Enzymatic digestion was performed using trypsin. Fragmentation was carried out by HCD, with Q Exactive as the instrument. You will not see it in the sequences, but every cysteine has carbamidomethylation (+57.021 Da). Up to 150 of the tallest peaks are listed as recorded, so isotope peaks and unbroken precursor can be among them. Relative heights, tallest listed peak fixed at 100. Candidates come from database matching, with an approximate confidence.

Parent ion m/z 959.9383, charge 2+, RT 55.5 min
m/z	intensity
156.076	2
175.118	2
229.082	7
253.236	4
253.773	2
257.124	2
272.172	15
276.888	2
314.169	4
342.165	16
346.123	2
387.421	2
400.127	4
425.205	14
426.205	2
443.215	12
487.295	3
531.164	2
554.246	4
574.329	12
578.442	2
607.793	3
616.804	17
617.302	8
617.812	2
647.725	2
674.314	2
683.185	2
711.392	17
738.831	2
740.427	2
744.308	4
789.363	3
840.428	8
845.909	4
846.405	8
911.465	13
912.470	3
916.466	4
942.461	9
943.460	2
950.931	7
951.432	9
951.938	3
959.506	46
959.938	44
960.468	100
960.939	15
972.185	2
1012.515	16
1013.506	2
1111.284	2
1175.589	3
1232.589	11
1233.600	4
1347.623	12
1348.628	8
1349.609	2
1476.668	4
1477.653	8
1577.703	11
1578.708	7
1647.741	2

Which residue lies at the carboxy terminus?
R, that is, arginine.

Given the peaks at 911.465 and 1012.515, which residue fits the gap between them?
The step is 101.050; threonine (T) has residue mass 101.048 and matches it.

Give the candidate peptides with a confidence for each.
1. [Acetyl]-ADLTEDGYTAEHSSKPR: 99%

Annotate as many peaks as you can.
175.118 (y1), 229.082 (b2), 272.172 (y2), 314.169 (a3), 342.165 (b3), 346.123 (internal TED), 425.205 (b4-18), 426.205 (b4-18 iso1), 443.215 (b4), 487.295 (y4), 554.246 (b5-18), 574.329 (y5), 607.793 (y11-18^2), 616.804 (y11^2), 617.302 (y11^2 iso1), 674.314 (y12^2), 711.392 (y6), 738.831 (y13^2), 744.308 (b7), 789.363 (y14^2), 840.428 (y7), 845.909 (y15^2), 911.465 (y8), 912.470 (y8 iso1), 950.931 (prec-18^2), 951.432 (prec-18^2 iso1), 951.938 (prec-18^2 iso2), 959.938 (prec^2), 1012.515 (y9), 1175.589 (y10), 1232.589 (y11), 1233.600 (y11 iso1), 1347.623 (y12), 1348.628 (y12 iso1), 1476.668 (y13), 1577.703 (y14), 1578.708 (y14 iso1), 1647.741 (b15)

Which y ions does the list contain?
y1, y2, y4, y5, y6, y7, y8, y9, y10, y11, y12, y13, y14 and y15.

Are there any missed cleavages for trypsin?
None.

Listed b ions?
b2, b3, b4, b7 and b15.